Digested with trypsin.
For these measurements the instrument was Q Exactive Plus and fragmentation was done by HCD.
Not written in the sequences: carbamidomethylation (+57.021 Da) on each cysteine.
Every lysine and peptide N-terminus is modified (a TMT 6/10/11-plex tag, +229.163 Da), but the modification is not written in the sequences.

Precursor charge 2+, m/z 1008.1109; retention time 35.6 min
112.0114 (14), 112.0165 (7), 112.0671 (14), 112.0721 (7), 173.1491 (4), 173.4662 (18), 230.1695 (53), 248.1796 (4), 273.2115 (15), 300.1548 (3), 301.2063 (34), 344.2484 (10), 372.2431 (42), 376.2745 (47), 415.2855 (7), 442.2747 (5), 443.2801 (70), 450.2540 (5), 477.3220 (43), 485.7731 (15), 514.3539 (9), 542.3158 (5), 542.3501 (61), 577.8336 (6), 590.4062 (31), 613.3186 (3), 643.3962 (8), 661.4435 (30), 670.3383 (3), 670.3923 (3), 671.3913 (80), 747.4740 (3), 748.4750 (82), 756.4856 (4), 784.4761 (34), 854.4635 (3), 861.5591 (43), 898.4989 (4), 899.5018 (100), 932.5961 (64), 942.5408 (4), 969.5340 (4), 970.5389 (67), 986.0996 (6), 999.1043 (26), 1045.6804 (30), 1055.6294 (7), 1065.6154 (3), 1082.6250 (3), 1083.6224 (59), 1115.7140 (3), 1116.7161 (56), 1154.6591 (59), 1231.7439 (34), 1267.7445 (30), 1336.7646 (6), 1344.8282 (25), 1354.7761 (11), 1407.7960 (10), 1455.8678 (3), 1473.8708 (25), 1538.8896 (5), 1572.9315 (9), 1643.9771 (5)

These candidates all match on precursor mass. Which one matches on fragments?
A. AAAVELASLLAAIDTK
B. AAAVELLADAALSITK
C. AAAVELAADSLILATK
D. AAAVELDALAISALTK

D. The number of matched b and y ions is 16 for A, 19 for B, 16 for C and 27 for D.

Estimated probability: 99%
Fragment assignments:
| m/z | ion |
|---|---|
| 376.2745 | y1 |
| 477.3220 | y2 |
| 590.4062 | y3 |
| 661.4435 | y4 |
| 748.4750 | y5 |
| 861.5591 | y6 |
| 932.5961 | y7 |
| 1045.6804 | y8 |
| 1116.7161 | y9 |
| 1231.7439 | y10 |
| 1344.8282 | y11 |
| 1473.8708 | y12 |
| 1572.9315 | y13 |
| 1643.9771 | y14 |
| 301.2063 | b1 |
| 372.2431 | b2 |
| 443.2801 | b3 |
| 542.3501 | b4 |
| 671.3913 | b5 |
| 784.4761 | b6 |
| 899.5018 | b7 |
| 970.5389 | b8 |
| 1083.6224 | b9 |
| 1154.6591 | b10 |
| 1267.7445 | b11 |
| 1354.7761 | b12 |
| 1538.8896 | b14 |
| 1455.8678 | y12-H2O |
| 1065.6154 | b9-H2O |
| 1336.7646 | b12-H2O |
| 1407.7960 | b13-H2O |
| 273.2115 | a1 |
| 344.2484 | a2 |
| 415.2855 | a3 |
| 514.3539 | a4 |
| 643.3962 | a5 |
| 756.4856 | a6 |
| 942.5408 | a8 |
| 1055.6294 | a9 |
| 999.1043 | precursor-H2O++ |
| 300.1548 | internal-AVE |
| 230.1695 | tag ion |